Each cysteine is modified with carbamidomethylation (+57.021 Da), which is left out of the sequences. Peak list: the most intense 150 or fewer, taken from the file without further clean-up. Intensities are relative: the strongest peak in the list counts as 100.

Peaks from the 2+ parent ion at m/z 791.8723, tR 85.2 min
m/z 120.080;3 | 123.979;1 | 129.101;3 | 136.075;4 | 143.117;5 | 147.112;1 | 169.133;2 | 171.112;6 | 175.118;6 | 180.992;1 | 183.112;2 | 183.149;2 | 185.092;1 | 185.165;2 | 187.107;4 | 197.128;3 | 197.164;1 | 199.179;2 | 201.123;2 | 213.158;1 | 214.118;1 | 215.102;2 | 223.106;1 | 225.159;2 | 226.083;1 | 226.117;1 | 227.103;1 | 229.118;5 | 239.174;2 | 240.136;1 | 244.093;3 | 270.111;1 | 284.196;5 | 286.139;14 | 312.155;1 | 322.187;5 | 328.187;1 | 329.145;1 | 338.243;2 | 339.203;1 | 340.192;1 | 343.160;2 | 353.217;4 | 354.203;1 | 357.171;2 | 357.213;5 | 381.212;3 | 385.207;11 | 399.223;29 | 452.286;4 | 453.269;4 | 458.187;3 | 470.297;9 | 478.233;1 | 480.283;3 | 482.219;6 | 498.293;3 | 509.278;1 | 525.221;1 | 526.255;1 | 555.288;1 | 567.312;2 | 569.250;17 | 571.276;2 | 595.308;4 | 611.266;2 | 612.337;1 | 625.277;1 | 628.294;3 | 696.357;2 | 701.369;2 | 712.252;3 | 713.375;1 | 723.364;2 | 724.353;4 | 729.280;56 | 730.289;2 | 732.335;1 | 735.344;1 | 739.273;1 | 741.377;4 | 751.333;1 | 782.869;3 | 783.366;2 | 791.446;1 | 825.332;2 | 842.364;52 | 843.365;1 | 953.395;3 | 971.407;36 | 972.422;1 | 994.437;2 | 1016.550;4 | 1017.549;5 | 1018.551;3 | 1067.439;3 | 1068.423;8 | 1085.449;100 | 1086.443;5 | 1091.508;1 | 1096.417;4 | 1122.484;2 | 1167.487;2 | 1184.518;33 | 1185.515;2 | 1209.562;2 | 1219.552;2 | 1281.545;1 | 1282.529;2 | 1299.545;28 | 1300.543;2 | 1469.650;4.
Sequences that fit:
  LGLDVNEICSCFR (0.99)
Modified residues: only the fixed ones | Monoisotopic mass: 1581.7279 Da | Mass error: +1.3 ppm | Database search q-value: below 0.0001 | Precursor neutral mass: 1581.730 Da
Peak labels:
* 120.080 = immonium F
* 143.117 = a2
* 171.112 = b2
* 175.118 = y1
* 187.107 = internal DV-CO
* 201.123 = internal LD-CO
* 214.118 = internal VN
* 215.102 = internal DV
* 226.083 = internal NE-H2O
* 229.118 = internal LD
* 244.093 = internal NE
* 284.196 = b3
* 286.139 = internal GLD
* 322.187 = y2
* 328.187 = internal LDV
* 329.145 = internal DVN
* 343.160 = internal VNE
* 381.212 = b4-H2O
* 385.207 = internal GLDV
* 399.223 = b4
* 458.187 = internal DVNE
* 470.297 = a5
* 480.283 = b5-H2O
* 482.219 = y3
* 498.293 = b5
* 569.250 = y4
* 595.308 = b6-NH3
* 612.337 = b6
* 712.252 = y5-NH3
* 723.364 = b7-H2O
* 724.353 = b7-NH3
* 729.280 = y5
* 730.289 = y5 M+1
* 741.377 = b7
* 782.869 = precursor-H2O++
* 783.366 = precursor-H2O++ M+1
* 825.332 = y6-NH3
* 842.364 = y6
* 843.365 = y6 M+1
* 953.395 = y7-H2O
* 971.407 = y7
* 1067.439 = y8-H2O
* 1068.423 = y8-NH3
* 1085.449 = y8
* 1086.443 = y8 M+1
* 1167.487 = y9-NH3
* 1184.518 = y9
* 1185.515 = y9 M+1
* 1281.545 = y10-H2O
* 1282.529 = y10-NH3
* 1299.545 = y10
* 1300.543 = y10 M+1
* 1469.650 = y12

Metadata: Sample source (organism): Lathyrus oleraceus. The sample: material: chloroplast membrane fraction; extract: sucrose gradient membrane fraction, in-gel tryptic digest. Peptides were produced with trypsin as the protease. These spectra were measured on Orbitrap Eclipse.